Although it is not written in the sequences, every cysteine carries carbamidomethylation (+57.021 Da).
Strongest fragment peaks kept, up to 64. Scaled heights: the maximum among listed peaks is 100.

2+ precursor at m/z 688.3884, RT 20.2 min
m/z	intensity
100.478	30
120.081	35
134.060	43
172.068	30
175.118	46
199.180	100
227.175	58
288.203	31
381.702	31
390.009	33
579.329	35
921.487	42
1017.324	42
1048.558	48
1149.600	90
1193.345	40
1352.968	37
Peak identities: 175.118 is y1; 199.180 is a2; 227.175 is b2; 288.203 is y2; 579.329 is y4; 1048.558 is y9; 1149.600 is y10
Proposed peptide: ILTGAQNVQYLR
Estimated confidence: fairly high, 90%
Modifications: none; Chemical formula: C61H102N18O18; Calculated monoisotopic mass: 1374.7619 Da; Matched intensity: 53%; Backbone bonds with an ion: 5 of 11; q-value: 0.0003; Precursor neutral mass: 1374.762 Da; Stretches of unproven order: G4-V8, Q9-Y10

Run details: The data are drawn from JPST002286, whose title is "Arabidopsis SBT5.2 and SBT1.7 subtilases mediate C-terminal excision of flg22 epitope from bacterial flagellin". The study sought Arabidopsis apoplastic proteases that cleave bacterial flagellin at the C-terminus of the flg22 epitope. Proteins secreted into submerged culture medium were separated by native two-dimensional electrophoresis, active gel pieces were found with a fluorescence-quenching substrate and identified by in-gel digestion proteomics. Flagellin digests made with medium from wild-type and subtilase mutant plants were compared, and the leaf apoplast proteome was compared with the submerged culture medium proteome. Conditions of this sample: organism: Arabidopsis thaliana; strain: Columbia; material: native 2D gel piece of submerged culture medium; genotype: wild type; medium: B5 liquid medium with 1% sucrose; extract: in-gel Lys-C/trypsin digest. Enzymatic digestion was performed using trypsin. Acquisition details: instrument Q Exactive, fragmentation HCD.